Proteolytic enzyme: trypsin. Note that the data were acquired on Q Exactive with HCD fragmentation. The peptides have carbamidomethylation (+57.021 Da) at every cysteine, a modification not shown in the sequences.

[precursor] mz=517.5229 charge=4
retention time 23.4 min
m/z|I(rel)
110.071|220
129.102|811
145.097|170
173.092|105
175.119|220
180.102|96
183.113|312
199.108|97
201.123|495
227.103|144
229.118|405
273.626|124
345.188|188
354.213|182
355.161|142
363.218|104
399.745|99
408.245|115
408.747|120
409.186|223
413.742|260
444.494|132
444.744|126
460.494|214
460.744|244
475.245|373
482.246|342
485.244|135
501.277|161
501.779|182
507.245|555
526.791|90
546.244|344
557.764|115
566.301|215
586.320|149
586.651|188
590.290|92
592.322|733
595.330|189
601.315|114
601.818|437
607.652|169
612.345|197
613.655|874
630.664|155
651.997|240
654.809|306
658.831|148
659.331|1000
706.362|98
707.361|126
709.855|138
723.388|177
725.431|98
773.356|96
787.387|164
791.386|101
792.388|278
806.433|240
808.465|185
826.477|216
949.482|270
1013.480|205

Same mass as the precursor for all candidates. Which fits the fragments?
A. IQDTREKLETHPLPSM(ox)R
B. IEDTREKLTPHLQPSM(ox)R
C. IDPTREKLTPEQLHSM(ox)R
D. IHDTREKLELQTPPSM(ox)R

Option C: IDPTREKLTPEQLHSM(ox)R. The matched b and y ions number 3 for A, 4 for B, 12 for C and 4 for D.

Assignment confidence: secure, 99%
Annotated peaks: imm H (110.071), y1 (175.119), a2 (201.123), b2 (229.118), y4^2 (273.626), y3-CH4SO (345.188), int. PEQ (355.161), y3 (409.186), y15^4 (460.494), y15^4+i (460.744), y8-CH4SO^2 (475.245), y4-CH4SO (482.246), y8^2 (507.245), y4 (546.244), y9^2 (557.764), y5-CH4SO (595.330), int. PTREK (612.345), y15^3 (613.655), y16^3 (651.997), y5 (659.331), y6-CH4SO (723.388), int. PTREKL (725.431), y6 (787.387), y8-CH4SO (949.482), y8 (1013.480)